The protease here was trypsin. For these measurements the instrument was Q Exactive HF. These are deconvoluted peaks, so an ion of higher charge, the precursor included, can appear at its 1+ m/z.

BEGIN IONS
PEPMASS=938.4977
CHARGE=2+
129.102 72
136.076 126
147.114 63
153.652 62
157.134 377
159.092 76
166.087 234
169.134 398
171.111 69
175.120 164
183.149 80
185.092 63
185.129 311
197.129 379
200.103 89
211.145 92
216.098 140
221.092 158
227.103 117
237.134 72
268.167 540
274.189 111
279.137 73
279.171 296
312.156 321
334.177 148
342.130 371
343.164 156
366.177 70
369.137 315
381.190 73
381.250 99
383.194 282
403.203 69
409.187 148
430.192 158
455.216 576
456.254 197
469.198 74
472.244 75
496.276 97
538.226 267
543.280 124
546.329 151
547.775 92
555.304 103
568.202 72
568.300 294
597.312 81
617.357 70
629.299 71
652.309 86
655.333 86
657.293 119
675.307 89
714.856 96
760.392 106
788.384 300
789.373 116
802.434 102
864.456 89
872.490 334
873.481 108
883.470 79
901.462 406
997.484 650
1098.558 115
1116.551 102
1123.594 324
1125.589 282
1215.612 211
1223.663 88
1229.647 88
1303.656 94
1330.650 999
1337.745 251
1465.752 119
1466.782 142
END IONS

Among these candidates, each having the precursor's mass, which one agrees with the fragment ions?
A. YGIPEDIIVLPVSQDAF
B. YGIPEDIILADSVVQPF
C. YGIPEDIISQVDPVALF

Option C.

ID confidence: confident, 99%
Assignments:
y1	166.087
y2	279.171
y5	546.329
b2	221.092
b3	334.177
b6	675.307
b7	788.384
b8	901.462
b10	1116.551
b11	1215.612
b12	1330.650
b6-H2O	657.293
b8-H2O	883.470
b10-H2O	1098.558
a7	760.392
int. GIP	268.167
int. VDP	312.156
int. PED	342.130
int. QVD	343.164
int. PVAL	381.250
int. DPVA	383.194
int. SQVD	430.192
int. IPED	455.216
int. PEDII	568.300
int. PEDIIS	655.333
immonium Y	136.076